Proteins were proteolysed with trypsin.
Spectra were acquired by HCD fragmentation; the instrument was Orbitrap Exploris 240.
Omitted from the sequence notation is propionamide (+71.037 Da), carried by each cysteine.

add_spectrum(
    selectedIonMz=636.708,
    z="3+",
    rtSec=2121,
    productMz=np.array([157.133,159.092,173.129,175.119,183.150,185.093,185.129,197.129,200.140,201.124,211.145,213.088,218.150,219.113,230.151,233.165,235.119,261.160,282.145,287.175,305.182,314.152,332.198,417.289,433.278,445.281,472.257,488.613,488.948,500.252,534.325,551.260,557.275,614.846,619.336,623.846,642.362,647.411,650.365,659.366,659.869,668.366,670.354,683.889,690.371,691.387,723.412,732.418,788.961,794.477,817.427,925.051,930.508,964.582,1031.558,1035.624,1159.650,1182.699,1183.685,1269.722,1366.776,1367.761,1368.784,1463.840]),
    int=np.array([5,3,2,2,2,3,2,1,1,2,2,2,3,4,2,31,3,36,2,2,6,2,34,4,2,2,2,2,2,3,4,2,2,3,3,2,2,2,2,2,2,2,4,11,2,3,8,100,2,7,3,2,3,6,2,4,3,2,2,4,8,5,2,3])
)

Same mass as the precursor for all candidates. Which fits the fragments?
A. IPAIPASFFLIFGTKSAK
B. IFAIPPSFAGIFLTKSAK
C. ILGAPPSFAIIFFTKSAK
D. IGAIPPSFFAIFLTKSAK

Candidate B. b and y ions matched to peaks: 6 for A, 18 for B, 4 for C and 7 for D.

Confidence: 90%
Ions assigned: 218.150 [y2] | 305.182 [y3] | 433.278 [y4] | 534.325 [y5] | 647.411 [y6] | 794.477 [y7] | 964.582 [y9] | 1035.624 [y10] | 1182.699 [y11] | 1269.722 [y12] | 1366.776 [y13] | 683.889 [y13^2] | 1463.840 [y14] | 732.418 [y14^2] | 788.961 [y15^2] | 261.160 [b2] | 332.198 [b3] | 445.281 [b4] | 200.140 [y2-H2O] | 201.124 [y2-NH3] | 287.175 [y3-H2O] | 723.412 [y14-H2O^2] | 233.165 [a2] | 417.289 [a4] | 157.133 [int AI-CO] | 183.150 [int IP-CO] | 185.093 [int PS] | 185.129 [int AI] | 211.145 [int IP] | 219.113 [int FA] | 230.151 [int TK] | 282.145 [int PPS] | 500.252 [int PPSFA] | 557.275 [int PPSFAG]